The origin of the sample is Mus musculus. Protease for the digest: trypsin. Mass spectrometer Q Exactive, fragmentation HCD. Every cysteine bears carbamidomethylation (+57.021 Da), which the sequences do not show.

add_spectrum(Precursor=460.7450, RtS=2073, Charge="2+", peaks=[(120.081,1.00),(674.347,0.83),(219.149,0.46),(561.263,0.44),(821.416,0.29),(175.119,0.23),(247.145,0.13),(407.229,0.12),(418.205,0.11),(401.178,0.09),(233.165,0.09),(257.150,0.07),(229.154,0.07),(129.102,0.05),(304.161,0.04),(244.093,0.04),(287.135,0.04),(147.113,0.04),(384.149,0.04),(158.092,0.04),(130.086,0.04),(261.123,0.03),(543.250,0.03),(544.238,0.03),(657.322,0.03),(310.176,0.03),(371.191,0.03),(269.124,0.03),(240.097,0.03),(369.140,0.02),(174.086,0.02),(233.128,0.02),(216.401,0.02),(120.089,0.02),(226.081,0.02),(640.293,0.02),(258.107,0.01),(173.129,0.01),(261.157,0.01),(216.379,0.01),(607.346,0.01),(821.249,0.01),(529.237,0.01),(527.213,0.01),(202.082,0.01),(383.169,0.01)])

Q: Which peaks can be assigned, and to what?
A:
120.08	F immonium
158.09	y1-NH3
175.12	y1
219.15	a2
226.08	int(NE-H2O)
229.15	int(IE(+14.02)-CO)
233.17	int(FI-CO)
240.10	int(E(+14.02)N-H2O)
244.09	int(NE)
247.15	b2
257.15	int(IE(+14.02))
258.11	int(E(+14.02)N)
261.16	int(FI)
287.14	y2-NH3
304.16	y2
371.19	int(IE(+14.02)N)
401.18	y3-NH3
418.21	y3
543.25	y4-H2O
544.24	y4-NH3
561.26	y4
657.32	y5-NH3
674.35	y5
821.42	y6

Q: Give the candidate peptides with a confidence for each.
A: VFIE(+14.02)NER
Chance of being right: 0.90

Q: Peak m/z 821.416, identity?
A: The signal at m/z 821.416 corresponds to y6, namely the last 6 residues (FIENER), charge 1+.

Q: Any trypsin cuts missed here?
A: It has none.

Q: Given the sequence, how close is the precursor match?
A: The mass error is -1.0 ppm, as the calculated m/z is 460.7454.